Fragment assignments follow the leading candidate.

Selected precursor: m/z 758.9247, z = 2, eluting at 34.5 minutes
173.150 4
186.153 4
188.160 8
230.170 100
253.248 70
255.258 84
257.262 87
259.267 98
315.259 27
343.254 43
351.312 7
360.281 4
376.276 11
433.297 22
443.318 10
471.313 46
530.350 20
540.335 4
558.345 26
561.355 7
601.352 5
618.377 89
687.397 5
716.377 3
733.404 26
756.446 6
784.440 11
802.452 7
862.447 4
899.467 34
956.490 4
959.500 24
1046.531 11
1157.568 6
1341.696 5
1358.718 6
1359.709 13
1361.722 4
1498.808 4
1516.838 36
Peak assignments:
| m/z | ion |
|---|---|
| 376.276 | y1 +K[+229.1629] |
| 433.297 | y2 +G |
| 561.355 | y3 +Q |
| 618.377 | y4 +G |
| 733.404 | y5 +D |
| 862.447 | y6 +E |
| 959.500 | y7 +P |
| 1046.531 | y8 +S |
| 343.254 | b1 +[+229.1629]-L |
| 471.313 | b2 +Q |
| 558.345 | b3 +S |
| 784.440 | b5 +PE |
| 899.467 | b6 +D |
| 956.490 | b7 +G |
| 601.352 | y4-NH3 |
| 716.377 | y5-NH3 |
| 1157.568 | y9-NH3 |
| 540.335 | b3-H2O |
| 315.259 | a1 |
| 443.318 | a2 |
| 530.350 | a3 |
| 756.446 | a5 |
| 1516.838 | prec |
| 230.170 | cleaved tag |
Likeliest peptide: [+229.1629]-LQSPEDGQGK[+229.1629] - 0.99
PTMs: a TMT 6/10/11-plex tag on the N-terminus and a TMT 6/10/11-plex tag on K10; Calculated monoisotopic mass: 1515.8299 Da; Explained intensity: 58%; Bond coverage: 9 of 9; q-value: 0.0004; Protein match: Cupin type-1 domain-containing protein (KIW84_032049, A0A9D4XTC5); Position in protein: 237-246; Observed mass: 1515.835 Da; Stretches of unproven order: none

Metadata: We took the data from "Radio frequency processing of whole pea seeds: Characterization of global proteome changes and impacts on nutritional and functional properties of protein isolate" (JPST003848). The analysed material came from Lathyrus oleraceus subsp. oleraceus. Sample details: material: seed protein isolate. The protease here was trypsin. Note that the instrument was Q Exactive.